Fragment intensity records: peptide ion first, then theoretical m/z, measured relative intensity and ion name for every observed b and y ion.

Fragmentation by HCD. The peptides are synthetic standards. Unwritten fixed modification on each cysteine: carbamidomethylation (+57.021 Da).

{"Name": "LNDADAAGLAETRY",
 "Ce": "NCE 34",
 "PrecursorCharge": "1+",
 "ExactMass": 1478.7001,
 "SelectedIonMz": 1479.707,
 "productMz": [228.134, 338.182, 343.161, 414.198, 439.230, 529.225, 568.273, 600.262, 639.310, 671.299, 728.321, 752.394, 809.415, 841.405, 880.452, 912.442, 951.489, 1066.516, 1137.553, 1252.580, 1298.634],
 "rel": [2.0, 4.0, 4.0, 2.0, 39.0, 4.0, 2.0, 2.0, 5.0, 2.0, 5.0, 4.0, 5.0, 2.0, 6.0, 1.0, 100.0, 3.0, 49.0, 4.0, 5.0],
 "assignment": ["b2", "y2", "b3", "b4", "y3", "b5", "y4", "b6", "y5", "b7", "b8", "y6", "y7", "b9", "y8", "b10", "y9", "y10", "y11", "y12", "b13"]}

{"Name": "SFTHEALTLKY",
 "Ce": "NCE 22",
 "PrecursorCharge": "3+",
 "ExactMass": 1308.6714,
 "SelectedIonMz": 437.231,
 "productMz": [182.081, 235.108, 262.658, 301.632, 310.176, 319.200, 337.151, 393.693, 423.260, 444.217, 473.214, 487.769, 524.308, 538.293, 602.257, 611.827, 637.392, 673.294, 708.429, 786.378, 837.472, 887.426],
 "rel": [9.0, 15.0, 7.0, 3.0, 13.0, 3.0, 6.0, 3.0, 10.0, 2.0, 1.0, 7.0, 30.0, 100.0, 2.0, 17.0, 6.0, 18.0, 2.0, 4.0, 4.0, 1.0],
 "assignment": ["y1", "b2", "y4^2+", "b5^2+", "y2", "y5^2+", "b6^2+", "b7^2+", "y3", "b8^2+", "b4", "y8^2+", "y4", "y9^2+", "b5", "y10^2+", "y5", "b6", "y6", "b7", "y7", "b8"]}

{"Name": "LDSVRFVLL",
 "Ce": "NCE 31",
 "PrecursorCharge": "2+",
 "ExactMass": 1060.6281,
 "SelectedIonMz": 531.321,
 "productMz": [132.102, 229.118, 245.186, 359.698, 409.232, 647.424, 718.388, 817.457, 833.524, 930.541, 948.551],
 "rel": [40.0, 21.0, 36.0, 6.0, 10.0, 9.0, 14.0, 100.0, 45.0, 53.0, 29.0],
 "assignment": ["y1", "b2", "y2", "b6^2+", "b7^2+", "y5", "b6", "b7", "y7", "b8", "y8"]}

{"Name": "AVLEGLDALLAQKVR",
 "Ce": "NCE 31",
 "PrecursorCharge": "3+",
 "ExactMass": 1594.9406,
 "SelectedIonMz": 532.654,
 "productMz": [171.113, 175.119, 274.187, 284.197, 357.735, 402.282, 413.239, 414.277, 449.795, 470.261, 507.309, 530.341, 563.851, 583.345, 592.362, 601.378, 656.883, 698.372, 713.425, 714.462, 762.959, 827.546, 898.583, 1013.610, 1183.716],
 "rel": [64.0, 10.0, 5.0, 16.0, 2.0, 6.0, 6.0, 3.0, 9.0, 13.0, 17.0, 11.0, 9.0, 4.0, 95.0, 35.0, 72.0, 2.0, 100.0, 45.0, 2.0, 17.0, 12.0, 18.0, 8.0],
 "assignment": ["b2", "y1", "y2", "b3", "y6^2+", "y3", "b4", "y7^2+", "y8^2+", "b5", "y9^2+", "y4", "y10^2+", "b6", "y11^2+", "y5", "y12^2+", "b7", "y13^2+", "y6", "y14^2+", "y7", "y8", "y9", "y11"]}

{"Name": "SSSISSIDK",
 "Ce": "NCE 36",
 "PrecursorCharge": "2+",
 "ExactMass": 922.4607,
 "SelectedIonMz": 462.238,
 "productMz": [147.113, 175.071, 262.140, 375.187, 375.224, 462.256, 549.288, 662.372, 749.404, 836.436],
 "rel": [26.0, 39.0, 71.0, 3.0, 19.0, 29.0, 100.0, 23.0, 38.0, 5.0],
 "assignment": ["y1", "b2", "y2", "b4", "y3", "y4", "y5", "y6", "y7", "y8"]}

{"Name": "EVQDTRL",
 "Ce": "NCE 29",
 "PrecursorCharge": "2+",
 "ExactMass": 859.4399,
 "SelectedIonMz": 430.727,
 "productMz": [132.102, 229.118, 288.203, 316.672, 366.206, 389.251, 504.278, 632.336, 731.405],
 "rel": [6.0, 6.0, 14.0, 8.0, 3.0, 91.0, 76.0, 100.0, 3.0],
 "assignment": ["y1", "b2", "y2", "y5^2+", "y6^2+", "y3", "y4", "y5", "y6"]}

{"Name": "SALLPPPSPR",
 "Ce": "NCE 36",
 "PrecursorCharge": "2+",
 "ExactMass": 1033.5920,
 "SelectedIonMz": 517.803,
 "productMz": [159.076, 175.119, 272.160, 277.158, 325.685, 456.257, 553.309, 650.362, 763.446],
 "rel": [14.0, 3.0, 34.0, 18.0, 16.0, 12.0, 20.0, 100.0, 7.0],
 "assignment": ["b2", "y1", "b3", "y5^2+", "y6^2+", "y4", "y5", "y6", "y7"]}

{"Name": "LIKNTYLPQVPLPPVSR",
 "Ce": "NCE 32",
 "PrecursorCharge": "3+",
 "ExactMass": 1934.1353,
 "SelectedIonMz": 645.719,
 "productMz": [175.119, 227.175, 229.640, 278.166, 383.235, 458.272, 472.284, 536.313, 545.324, 555.325, 570.361, 585.848, 668.409, 733.424, 765.462, 846.508, 864.530, 943.561, 992.589, 1071.620, 1089.641, 1170.688],
 "rel": [2.0, 2.0, 1.0, 30.0, 5.0, 7.0, 1.0, 2.0, 1.0, 37.0, 1.0, 1.0, 3.0, 6.0, 100.0, 19.0, 7.0, 1.0, 2.0, 7.0, 3.0, 5.0],
 "assignment": ["y1", "b2", "y4^2+", "y5^2+", "y7^2+", "y4", "b8^2+", "b9^2+", "y10^2+", "y5", "b5", "b10^2+", "y6", "b6", "y7", "b7", "y8", "b8", "y9", "b9", "y10", "b10"]}